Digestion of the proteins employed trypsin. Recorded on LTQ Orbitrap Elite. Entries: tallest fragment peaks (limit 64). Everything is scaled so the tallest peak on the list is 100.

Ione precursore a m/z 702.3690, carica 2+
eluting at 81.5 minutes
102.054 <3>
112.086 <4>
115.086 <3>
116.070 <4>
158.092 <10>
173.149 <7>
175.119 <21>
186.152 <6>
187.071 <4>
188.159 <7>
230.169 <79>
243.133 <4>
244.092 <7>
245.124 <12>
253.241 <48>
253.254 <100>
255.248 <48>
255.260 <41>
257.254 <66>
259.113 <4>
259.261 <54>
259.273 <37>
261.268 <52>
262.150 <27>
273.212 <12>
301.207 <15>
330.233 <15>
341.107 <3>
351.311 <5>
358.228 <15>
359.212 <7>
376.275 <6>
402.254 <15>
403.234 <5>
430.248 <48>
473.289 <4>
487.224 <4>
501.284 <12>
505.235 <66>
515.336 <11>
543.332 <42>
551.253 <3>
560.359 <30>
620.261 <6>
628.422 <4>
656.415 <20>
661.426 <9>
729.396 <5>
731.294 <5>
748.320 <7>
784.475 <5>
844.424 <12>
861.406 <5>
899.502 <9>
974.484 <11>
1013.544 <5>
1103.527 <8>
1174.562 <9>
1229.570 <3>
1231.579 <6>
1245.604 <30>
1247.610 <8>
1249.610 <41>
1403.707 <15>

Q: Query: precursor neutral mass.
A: It comes to 1402.723 Da, via (m/z − 1.00728) × 2.

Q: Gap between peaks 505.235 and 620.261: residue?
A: A residue mass of 115.027, that of aspartate (D), matches the observed gap of 115.026.

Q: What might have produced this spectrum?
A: [+229.1629]-AELIQDGGESR (high)

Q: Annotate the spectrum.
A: 230.169 is cleaved tag, 505.235 is y5+, 430.248 is b2+, 543.332 is b3+, 262.150 is y2+, 175.119 is y1+, 656.415 is b4+, 301.207 is b1+, 402.254 is a2+, 245.124 is y2-NH3+, 273.212 is a1+, 515.336 is a3+, 974.484 is y9+, 158.092 is y1-NH3+, 899.502 is b6+, 1103.527 is y10+, 244.092 is int. GGE, 748.320 is y7+, 620.261 is y6+, 784.475 is b5+, 861.406 is y8+, 1013.544 is b8+, 731.294 is y7-NH3+, 628.422 is a4+, 487.224 is y5-H2O+, 112.086 is R-NH3 immonium, 102.054 is E immonium
Likely interfering peptide: [+229.1629]-EAALDDPSK[+229.1629] [z=2] - 376.275 is y1+, 501.284 is b3+, 560.359 is y3+, 729.396 is b5+, 844.424 is b6+